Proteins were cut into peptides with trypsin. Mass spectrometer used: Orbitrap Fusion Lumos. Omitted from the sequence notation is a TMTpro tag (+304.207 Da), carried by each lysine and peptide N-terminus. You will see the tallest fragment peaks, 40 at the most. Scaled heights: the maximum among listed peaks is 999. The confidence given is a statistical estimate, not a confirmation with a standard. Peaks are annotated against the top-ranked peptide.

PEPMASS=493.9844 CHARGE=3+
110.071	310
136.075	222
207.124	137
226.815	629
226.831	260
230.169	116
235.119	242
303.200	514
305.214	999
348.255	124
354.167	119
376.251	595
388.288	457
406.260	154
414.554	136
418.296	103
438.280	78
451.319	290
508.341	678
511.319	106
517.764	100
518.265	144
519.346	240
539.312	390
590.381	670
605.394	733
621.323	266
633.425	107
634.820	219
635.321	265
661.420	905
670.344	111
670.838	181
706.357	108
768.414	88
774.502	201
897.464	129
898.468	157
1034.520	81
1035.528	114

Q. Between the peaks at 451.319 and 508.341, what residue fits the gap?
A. Taking the difference yields 57.022, in agreement with glycine (G), residue mass 57.021.

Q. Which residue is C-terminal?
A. The residue is lysine (K).

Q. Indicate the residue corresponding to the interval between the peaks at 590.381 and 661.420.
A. The two peaks differ by 71.039; this matches alanine (A), residue mass 71.037.

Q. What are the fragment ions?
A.
y_1 +K 451.319
y_2 +G 508.341
y_3 +P 605.394
y_3 2+ 303.200
b_1 +T 406.260
b_2 +L 519.346
b_3 +A 590.381
b_4 +A 661.420
b_5 +L 774.502
a_4 633.425
tag ion 305.214

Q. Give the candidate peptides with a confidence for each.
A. TLAALTPGK (0.99)

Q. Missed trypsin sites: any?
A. Zero missed sites.

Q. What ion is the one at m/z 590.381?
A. The peak at m/z 590.381 is the ion b_3, which here means the first 3 residues (TLA), charge 1+.

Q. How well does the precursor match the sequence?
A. The calculated m/z is 493.9845, so the error is -0.3 ppm.

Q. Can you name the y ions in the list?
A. y1, y2 and y3.